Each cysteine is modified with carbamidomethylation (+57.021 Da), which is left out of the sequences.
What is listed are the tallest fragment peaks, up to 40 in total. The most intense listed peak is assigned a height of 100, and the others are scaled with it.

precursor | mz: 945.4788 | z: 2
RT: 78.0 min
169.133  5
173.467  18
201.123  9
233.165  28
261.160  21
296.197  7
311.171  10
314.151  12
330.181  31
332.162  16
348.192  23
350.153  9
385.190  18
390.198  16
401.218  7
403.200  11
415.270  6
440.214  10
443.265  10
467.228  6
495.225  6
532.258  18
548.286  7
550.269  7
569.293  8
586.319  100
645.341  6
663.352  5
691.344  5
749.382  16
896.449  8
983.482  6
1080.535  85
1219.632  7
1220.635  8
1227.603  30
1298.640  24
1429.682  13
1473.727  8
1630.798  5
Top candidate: FLSLMAFPSFYPVNEK, 99%
Formula: C92H132N18O23S | Cleavages seen: 11 of 15 | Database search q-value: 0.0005 | Measured neutral mass: 1888.943 Da | Termini: one end was not made by the enzyme
Marked peaks:
169.133  5 unassigned
173.467  18 unassigned
201.123  9 int(LS)
233.165  28 a2
261.160  21 b2
296.197  7 unassigned
311.171  10 int(PVN)
314.151  12 int(SLM-H2O)
330.181  31 b3-H2O
332.162  16 int(SLM)
348.192  23 b3
350.153  9 int(MAF)
385.190  18 unassigned
390.198  16 y3
401.218  7 unassigned
403.200  11 int(SLMA)
415.270  6 unassigned
440.214  10 int(PVNE)
443.265  10 b4-H2O
467.228  6 unassigned
495.225  6 int(PSFY)
532.258  18 y9-NH3^2
548.286  7 unassigned
550.269  7 unassigned
569.293  8 y5-NH3
586.319  100 y5
645.341  6 b6-H2O
663.352  5 b6
691.344  5 int(PSFYPV)
749.382  16 y6
896.449  8 y7
983.482  6 y8
1080.535  85 y9
1219.632  7 unassigned
1220.635  8 unassigned
1227.603  30 y10
1298.640  24 y11
1429.682  13 y12
1473.727  8 unassigned
1630.798  5 unassigned

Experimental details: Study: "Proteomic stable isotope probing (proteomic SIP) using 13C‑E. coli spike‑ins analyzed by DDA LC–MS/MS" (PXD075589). Protein digestion was performed with trypsin. The fragmentation method was HCD, and the measurements were made on Orbitrap Fusion.